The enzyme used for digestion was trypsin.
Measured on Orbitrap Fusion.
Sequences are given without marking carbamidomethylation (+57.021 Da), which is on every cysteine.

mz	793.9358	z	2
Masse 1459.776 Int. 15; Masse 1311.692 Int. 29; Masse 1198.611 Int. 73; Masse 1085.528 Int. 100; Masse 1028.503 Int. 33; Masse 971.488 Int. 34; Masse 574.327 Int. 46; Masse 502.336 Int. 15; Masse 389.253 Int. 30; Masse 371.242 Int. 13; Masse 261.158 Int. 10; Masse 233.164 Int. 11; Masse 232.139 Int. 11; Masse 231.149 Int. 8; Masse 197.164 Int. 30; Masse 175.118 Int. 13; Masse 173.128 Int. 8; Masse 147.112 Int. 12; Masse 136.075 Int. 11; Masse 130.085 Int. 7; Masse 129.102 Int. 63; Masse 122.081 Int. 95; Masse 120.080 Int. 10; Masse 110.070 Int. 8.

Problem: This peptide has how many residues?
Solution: The peptide has 16 residues.

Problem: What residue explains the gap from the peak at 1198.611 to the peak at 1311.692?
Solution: The spacing of 113.081 matches leucine or isoleucine (L/I), whose residue mass is 113.084.

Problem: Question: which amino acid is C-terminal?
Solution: Arginine (R).

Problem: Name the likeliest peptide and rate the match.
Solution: KFIIGGPQGDAGLTGR
Posterior probability: 99%

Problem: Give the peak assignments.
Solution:
* 1085.528 = y12
* 1198.611 = y13
* 574.327 = y6
* 971.488 = y10
* 1028.503 = y11
* 389.253 = b3
* 1311.692 = y14
* 502.336 = b4
* 371.242 = b3-H2O
* 175.118 = y1
* 232.139 = y2
* 233.164 = internal-FI-CO
* 261.158 = internal-FI
* 120.080 = imm. F

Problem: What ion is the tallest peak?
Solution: m/z 1085.528 corresponds to y12, i.e. the last 12 residues (GGPQGDAGLTGR), charge 1+.

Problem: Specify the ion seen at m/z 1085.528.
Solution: For m/z 1085.528, the assignment is y12: the last 12 residues (GGPQGDAGLTGR), charge 1+.

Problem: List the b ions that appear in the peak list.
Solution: b3 and b4.